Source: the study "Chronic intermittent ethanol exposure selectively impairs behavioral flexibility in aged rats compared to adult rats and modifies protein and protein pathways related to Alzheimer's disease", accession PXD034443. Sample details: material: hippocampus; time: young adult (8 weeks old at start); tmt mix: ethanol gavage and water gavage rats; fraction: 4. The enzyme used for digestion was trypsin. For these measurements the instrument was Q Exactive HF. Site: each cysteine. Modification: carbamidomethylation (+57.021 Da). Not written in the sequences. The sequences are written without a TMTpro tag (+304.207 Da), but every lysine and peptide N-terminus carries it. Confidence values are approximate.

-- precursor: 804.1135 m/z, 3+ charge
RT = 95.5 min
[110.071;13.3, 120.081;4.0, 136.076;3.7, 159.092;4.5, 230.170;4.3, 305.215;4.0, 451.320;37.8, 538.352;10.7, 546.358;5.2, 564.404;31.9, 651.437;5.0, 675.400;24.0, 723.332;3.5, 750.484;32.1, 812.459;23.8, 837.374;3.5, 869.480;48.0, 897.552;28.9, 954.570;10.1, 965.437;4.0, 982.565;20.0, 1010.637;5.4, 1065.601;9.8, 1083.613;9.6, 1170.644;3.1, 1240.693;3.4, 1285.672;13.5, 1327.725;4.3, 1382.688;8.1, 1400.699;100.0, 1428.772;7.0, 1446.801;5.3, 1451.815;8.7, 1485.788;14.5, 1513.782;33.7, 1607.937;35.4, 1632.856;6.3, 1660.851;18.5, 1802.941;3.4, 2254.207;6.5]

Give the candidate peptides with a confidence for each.
GALEHGITSDDIFWLK
Confidence: very high
Other candidates: none close

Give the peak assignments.
1400.699 → b11+
869.480 → b6+
451.320 → y1+
1513.782 → b12+
750.484 → y3+
564.404 → y2+
897.552 → y4+
675.400 → b4+
812.459 → b5+
982.565 → b7+
1660.851 → b13+
1485.788 → a12+
1285.672 → b10+
110.071 → Imm-H
954.570 → a7+
1065.601 → b8-H2O+
1083.613 → b8+
1382.688 → b11-H2O+
1428.772 → y9+
1632.856 → a13+
1010.637 → y5+
546.358 → b3+
159.092 → Imm-W
1327.725 → y8+
120.081 → Imm-F
305.215 → intact tag
1240.693 → y7+
1170.644 → b9+

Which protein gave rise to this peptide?
Thioredoxin reductase 2, mitochondrial (Txnrd2, Q9Z0J5), residues 202 to 217.

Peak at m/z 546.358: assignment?
m/z: 546.358 | Ion: b3+ | Description: the first 3 residues (GAL), charge 1+